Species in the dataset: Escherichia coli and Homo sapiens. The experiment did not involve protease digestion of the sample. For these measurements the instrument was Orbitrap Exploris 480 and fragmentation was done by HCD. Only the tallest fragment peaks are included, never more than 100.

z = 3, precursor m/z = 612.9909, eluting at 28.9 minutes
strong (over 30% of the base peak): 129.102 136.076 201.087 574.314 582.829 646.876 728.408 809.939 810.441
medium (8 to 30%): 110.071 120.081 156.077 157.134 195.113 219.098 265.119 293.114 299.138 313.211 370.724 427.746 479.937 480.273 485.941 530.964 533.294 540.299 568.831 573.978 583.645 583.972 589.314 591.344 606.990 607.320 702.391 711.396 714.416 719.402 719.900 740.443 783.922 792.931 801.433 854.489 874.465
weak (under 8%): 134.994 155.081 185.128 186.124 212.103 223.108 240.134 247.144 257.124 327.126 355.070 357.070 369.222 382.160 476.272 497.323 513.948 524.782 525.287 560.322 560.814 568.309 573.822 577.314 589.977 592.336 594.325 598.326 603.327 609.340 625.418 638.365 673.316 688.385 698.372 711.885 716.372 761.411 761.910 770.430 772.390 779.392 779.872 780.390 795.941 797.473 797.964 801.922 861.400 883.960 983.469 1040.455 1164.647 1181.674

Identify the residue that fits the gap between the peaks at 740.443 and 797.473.
Observed difference: 57.030. Matching residue: glycine (G). Residue mass: 57.021.

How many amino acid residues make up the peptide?
Residues: 16.

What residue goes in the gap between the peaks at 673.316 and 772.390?
Observed difference: 99.074. Matching residue: valine (V). Residue mass: 99.068.

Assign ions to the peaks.
y2 +EA (219.098), y3 +Y (382.160), y5 +KY (673.316), y6 +V (772.390), b3 +(+42.01)-AVR (369.222), b4 +K (497.323), b5 +K (625.418), b5(2+) (313.211), b6 +D (740.443), b6(2+) (370.724), b7 +G (797.473), b8 +G (854.489), b8(2+) (427.746), b9(2+) +P (476.272), b10(2+) +N (533.294), b11 +V (1164.647), b11(2+) (582.829), b12(2+) +K (646.876), b13(2+) +Y (728.408), b14(2+) +Y (809.939), b15(2+) +E (874.465), y2-18 (201.087), b2-18 (195.113), b10-17(2+) (524.782), b11-18(2+) (573.822), b11-17(2+) (574.314), b12-17(2+) (638.365), b13-18(2+) (719.402), b13-17(2+) (719.900), b14-17(2+) (801.433), a2 (185.128), p-18(3+) (606.990), p-17(3+) (607.320), int. GP (155.081), int. PN (212.103), int. YE-28 (265.119), int. YE (293.114), imm. Y (136.076), b10-17(2+) iso1 (525.287), b14(2+) iso1 (810.441)

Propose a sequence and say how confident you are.
  (+42.01)-AVRKKDGGPNVKYYEA: 0.99

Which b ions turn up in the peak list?
b3, b4, b5, b6, b7, b8, b9, b10, b11, b12, b13, b14 and b15.